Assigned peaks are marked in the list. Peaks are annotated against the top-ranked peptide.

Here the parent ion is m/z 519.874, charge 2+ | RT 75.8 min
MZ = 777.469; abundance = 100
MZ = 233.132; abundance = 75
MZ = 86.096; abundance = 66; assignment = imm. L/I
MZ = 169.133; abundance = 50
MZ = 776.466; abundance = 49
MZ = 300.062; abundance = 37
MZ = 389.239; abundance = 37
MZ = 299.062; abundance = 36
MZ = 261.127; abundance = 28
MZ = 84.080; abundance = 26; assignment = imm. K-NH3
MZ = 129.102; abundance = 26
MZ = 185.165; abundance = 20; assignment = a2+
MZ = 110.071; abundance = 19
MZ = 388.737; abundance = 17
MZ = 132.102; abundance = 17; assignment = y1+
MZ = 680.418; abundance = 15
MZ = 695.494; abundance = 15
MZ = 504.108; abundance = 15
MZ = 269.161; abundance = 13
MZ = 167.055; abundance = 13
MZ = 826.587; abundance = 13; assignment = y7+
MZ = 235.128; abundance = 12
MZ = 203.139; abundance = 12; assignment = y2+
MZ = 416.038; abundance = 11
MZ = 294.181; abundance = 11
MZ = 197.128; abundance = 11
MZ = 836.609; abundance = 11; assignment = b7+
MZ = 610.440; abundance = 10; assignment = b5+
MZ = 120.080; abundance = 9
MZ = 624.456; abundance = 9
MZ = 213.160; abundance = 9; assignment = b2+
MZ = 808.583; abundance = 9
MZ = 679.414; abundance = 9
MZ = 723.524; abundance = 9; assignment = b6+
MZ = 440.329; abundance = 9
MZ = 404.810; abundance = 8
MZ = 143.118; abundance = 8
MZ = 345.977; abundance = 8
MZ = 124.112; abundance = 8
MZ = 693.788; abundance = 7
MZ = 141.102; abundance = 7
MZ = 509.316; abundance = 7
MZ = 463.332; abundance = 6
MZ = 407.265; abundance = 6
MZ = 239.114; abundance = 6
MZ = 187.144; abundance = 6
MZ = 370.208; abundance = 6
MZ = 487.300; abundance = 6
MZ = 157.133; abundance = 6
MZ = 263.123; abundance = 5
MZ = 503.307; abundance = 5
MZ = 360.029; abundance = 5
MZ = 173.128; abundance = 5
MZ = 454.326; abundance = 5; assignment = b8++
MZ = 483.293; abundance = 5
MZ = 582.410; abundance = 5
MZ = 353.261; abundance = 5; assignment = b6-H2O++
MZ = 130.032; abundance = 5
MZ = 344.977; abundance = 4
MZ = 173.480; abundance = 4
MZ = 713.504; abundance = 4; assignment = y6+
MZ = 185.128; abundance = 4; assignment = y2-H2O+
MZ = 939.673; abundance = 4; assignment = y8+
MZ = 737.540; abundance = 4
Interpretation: VLIRKLLAL
Assignment confidence: 0.99
Mods: none
Formula: C50H95N13O10
Intensity explained: 22%
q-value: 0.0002
Protein: DNA-directed RNA polymerase I subunit RPA1 (POLR1A, O95602)
Protein positions: 336-344
Protein's organism: Homo sapiens
Precursor neutral mass: 1037.733 Da
Probably mixed in: M[+15.9949]LPPVLTHL/2 at m/z 518.80, with 261.127 -> b2+, 269.161 -> y2+, 370.208 -> y3+, 483.293 -> y4+, 679.414 -> y6+, 776.466 -> y7+

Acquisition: Origin (species): Homo sapiens. Sample details: run type: fraction series; strain: SK-N-MC expressing HLA-A*02:01; material: cells; health: Ewing sarcoma; treatment: interferon gamma; dose: 100 IU/mL; time: 24 h; extract: HLA class I peptides (bb7.2 immunoprecipitation); fraction: 3. Sample preparation did not include digestion with a protease. Setup: Orbitrap Fusion, HCD.